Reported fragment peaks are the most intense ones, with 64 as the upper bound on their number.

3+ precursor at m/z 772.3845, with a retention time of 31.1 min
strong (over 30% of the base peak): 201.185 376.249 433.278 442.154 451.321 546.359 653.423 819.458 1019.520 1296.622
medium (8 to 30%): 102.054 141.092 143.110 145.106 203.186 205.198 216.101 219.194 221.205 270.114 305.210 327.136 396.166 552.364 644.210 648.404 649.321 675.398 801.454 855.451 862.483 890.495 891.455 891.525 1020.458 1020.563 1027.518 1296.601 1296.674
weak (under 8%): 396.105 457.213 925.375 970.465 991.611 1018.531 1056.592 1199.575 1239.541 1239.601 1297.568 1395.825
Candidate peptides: {"[+304.2054]-AGLESGAEPGDGDSDTTK[+304.2054]": "confident"}
Mods: an iTRAQ 8-plex tag on the N-terminus and an iTRAQ 8-plex tag on K18 | Formula: C81[13C]14H155N25[15N]2O39 | Calculated mass: 2314.1386 Da | Mass error: -3.0 ppm | Bond coverage: 12 of 17 | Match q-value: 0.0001 | Protein match: H/ACA ribonucleoprotein complex subunit DKC1 (DKC1, O60832) | Taxon: Homo sapiens | Measured neutral mass: 2314.132 Da | Stretches of unproven order: S5-G6, G10-D11, G12-D15
Peak assignments: b8 = 1019.520, b1 = 376.249, b3 = 546.359, y1 = 451.321, b6 = 819.458, b2 = 433.278, y3 = 653.423, y10 = 1296.622, b4 = 675.398, y2 = 552.364, b7 = 890.495, b6-H2O = 801.454, internal-SGA = 216.101, y7 = 1027.518, y17^2+ = 970.465, y9 = 1199.575

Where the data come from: The analysed material came from Homo sapiens. Recorded for this sample: strain: Calu-3; material: cells. enzyme=trypsin. Measurements were performed with TripleTOF 5600 as the instrument.